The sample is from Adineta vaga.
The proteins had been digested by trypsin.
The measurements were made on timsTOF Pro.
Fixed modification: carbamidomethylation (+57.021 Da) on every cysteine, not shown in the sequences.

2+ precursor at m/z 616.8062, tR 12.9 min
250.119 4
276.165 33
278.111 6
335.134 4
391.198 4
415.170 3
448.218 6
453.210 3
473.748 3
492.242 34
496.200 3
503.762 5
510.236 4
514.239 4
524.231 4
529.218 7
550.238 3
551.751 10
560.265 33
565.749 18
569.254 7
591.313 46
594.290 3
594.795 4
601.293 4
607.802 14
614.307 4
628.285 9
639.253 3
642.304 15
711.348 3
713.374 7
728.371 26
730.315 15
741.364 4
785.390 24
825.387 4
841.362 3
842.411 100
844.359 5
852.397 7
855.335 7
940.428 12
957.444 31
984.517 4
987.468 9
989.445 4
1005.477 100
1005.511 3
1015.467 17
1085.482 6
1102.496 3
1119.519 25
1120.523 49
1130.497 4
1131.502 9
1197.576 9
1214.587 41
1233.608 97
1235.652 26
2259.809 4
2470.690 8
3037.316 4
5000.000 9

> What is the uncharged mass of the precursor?
It is 1231.598 Da, since (m/z − 1.00728) × 2 gives that value.

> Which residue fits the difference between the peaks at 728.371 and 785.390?
Spacing 57.019 -> glycine (G), residue mass 57.021.

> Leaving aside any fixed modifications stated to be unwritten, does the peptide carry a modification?
No, nothing to report.

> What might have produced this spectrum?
{"INYGGHVTDTR": 0.99}

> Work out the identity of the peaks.
276.165 (y2+), 335.134 (int(NYG)), 391.198 (b3+), 415.170 (int(YGGH)), 448.218 (b4+), 453.210 (int(HVTD)), 492.242 (y4+), 551.751 (y10-NH3++), 560.265 (y10++), 591.313 (y5+), 607.802 (prec-H2O++), 614.307 (a6+), 642.304 (b6+), 711.348 (y6-NH3+), 713.374 (a7+), 728.371 (y6+), 741.364 (b7+), 785.390 (y7+), 825.387 (b8-NH3+), 842.411 (b8+), 940.428 (b9-NH3+), 957.444 (b9+), 987.468 (y9-H2O+), 1005.477 (y9+), 1102.496 (y10-NH3+), 1119.519 (y10+)

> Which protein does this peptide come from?
AAA+ ATPase domain-containing protein (EDS130_LOCUS30510, A0A815DJQ3, Adineta ricciae), residues 4382 to 4392; number of other genes with the same peptide: 10.

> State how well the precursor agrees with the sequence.
That is an error of +2.7 ppm, since the calculated m/z is 616.8046.

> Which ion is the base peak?
Peak at m/z 842.411, assigned b8+: the first 8 residues (INYGGHVT), charge 1+.